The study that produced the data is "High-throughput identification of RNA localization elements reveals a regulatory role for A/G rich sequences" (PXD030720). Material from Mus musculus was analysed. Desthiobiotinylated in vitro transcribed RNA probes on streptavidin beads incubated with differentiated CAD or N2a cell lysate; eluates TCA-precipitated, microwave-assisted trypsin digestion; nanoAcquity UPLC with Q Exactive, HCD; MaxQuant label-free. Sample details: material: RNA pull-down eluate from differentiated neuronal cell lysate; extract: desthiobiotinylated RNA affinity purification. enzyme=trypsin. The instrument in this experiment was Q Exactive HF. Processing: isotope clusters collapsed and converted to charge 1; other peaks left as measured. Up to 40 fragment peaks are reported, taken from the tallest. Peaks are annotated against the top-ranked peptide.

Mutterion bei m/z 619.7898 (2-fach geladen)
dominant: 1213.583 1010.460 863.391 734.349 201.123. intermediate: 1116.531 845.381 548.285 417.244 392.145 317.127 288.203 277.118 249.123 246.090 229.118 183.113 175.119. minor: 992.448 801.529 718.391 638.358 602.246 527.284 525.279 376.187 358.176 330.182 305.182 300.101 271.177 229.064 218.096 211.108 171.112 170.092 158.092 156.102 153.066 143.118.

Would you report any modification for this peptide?
No.

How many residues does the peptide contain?
Length: 10 residues.

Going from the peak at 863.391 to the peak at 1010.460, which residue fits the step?
Between the peaks lies a gap of 147.069, matching phenylalanine (F), for which the residue mass is 147.068.

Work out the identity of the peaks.
175.119 y_1; 288.203 y_2; 417.244 y_3; 548.285 y_4; 734.349 y_6; 863.391 y_7; 1010.460 y_8; 229.118 b_2; 376.187 b_3; 158.092 y_1-NH3; 271.177 y_2-NH3; 845.381 y_7-H2O; 992.448 y_8-H2O; 211.108 b_2-H2O; 358.176 b_3-H2O; 602.246 b_5-H2O; 201.123 a_2; 249.123 internal FE-CO; 277.118 internal FE; 392.145 internal FED

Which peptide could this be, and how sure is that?
EVFEDAMEIR
Assignment confidence: 0.99

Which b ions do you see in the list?
b2 and b3.

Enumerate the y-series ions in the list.
y1, y2, y3, y4, y6, y7 and y8.

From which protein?
Nucleolin (Ncl, P09405), residues 413 to 422.